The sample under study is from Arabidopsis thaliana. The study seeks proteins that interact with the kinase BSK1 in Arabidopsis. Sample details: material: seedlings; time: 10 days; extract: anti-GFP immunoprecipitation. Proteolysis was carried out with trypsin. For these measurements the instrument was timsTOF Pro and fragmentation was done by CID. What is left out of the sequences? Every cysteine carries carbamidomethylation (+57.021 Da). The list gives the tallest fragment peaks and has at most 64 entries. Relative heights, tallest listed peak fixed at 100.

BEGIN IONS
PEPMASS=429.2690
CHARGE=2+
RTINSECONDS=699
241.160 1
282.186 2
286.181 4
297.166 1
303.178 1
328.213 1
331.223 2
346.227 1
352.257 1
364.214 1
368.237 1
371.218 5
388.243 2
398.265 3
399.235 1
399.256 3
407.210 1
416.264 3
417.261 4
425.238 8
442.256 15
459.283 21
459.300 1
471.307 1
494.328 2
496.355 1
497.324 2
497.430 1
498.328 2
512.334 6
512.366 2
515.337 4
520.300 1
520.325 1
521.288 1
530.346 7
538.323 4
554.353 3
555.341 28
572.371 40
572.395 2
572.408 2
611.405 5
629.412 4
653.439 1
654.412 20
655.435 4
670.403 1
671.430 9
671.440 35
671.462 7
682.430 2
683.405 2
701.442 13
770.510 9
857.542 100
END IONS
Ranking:
#1 SVVLAGRR (0.99)
Modifications: none | Error: -1.0 ppm | Backbone bonds with an ion: 6 of 7 | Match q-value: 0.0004 | Protein match: Ketol-acid reductoisomerase, chloroplastic (At3g58610, Q05758) | Neutral mass: 856.523 Da
Annotation:
331.223: y2
388.243: y3
459.283: y4
572.371: y5
671.430: y6
770.510: y7
286.181: b3
399.256: b4
371.218: y3-NH3
442.256: y4-NH3
555.341: y5-NH3
654.412: y6-NH3
857.542: precursor